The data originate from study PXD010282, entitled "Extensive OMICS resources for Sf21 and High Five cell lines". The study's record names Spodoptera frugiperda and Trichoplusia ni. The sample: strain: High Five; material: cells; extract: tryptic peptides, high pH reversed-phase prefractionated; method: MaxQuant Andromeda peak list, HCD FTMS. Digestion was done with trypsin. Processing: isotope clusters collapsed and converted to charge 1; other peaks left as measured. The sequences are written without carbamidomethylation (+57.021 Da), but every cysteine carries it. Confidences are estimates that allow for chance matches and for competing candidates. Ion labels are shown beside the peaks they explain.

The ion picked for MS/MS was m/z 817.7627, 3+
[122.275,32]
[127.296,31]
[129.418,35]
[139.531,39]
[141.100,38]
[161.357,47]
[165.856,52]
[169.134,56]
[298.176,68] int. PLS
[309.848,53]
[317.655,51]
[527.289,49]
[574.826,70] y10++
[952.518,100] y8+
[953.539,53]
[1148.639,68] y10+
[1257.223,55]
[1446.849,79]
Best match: AELATDEYIPLSPVM[Oxidation]EGFVILK (confidence 60%)